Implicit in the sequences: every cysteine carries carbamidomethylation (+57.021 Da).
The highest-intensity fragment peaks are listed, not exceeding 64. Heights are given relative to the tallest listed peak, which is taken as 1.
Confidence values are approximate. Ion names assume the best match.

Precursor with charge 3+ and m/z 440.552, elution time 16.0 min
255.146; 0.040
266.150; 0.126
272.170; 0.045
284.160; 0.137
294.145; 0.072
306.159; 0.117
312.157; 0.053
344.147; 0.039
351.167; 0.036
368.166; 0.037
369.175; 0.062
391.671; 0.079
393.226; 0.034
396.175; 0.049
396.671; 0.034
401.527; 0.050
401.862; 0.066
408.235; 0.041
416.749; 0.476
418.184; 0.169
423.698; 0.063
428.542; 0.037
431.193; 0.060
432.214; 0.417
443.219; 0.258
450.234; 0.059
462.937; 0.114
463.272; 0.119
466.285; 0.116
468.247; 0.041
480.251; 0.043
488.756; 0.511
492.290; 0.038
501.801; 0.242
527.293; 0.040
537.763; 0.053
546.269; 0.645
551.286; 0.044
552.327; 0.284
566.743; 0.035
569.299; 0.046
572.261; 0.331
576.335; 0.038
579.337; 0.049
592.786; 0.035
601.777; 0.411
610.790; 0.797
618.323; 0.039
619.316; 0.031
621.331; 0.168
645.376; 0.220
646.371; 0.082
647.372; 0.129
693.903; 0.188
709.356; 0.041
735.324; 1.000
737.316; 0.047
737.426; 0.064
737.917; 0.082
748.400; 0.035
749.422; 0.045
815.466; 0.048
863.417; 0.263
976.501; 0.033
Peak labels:
mz,ion
306.159,y(2) +MR
443.219,y(3) +H
572.261,y(4) +E
735.324,y(5) +Y
368.166,y(5)(2+)
863.417,y(6) +K
432.214,y(6)(2+)
976.501,y(7) +L
488.756,y(7)(2+)
546.269,y(8)(2+) +D
610.790,y(9)(2+) +E
344.147,b(3) +VED
423.698,y(6)-17(2+)
284.160,b(5)-18(2+)
Proposed peptide: VEDLKYEHMR 99%
Chemical formula: C57H90N16O18S | Monoisotopic mass: 1318.6340 Da | Explained intensity: 50% | Source protein: Polyribonucleotide nucleotidyltransferase (pnp, Q1DAM1) | Protein positions: 298-307 | Specificity: one end was not made by the enzyme | Residues the ladder does not order: M9-R10

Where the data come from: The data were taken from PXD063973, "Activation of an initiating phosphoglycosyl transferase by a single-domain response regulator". Sampled organism(s): Myxococcus xanthus DK 1622. The sample: strain: DK1622 background; material: cells. The enzyme used for digestion was trypsin. For these measurements the instrument was Orbitrap Exploris 480 and fragmentation was done by HCD.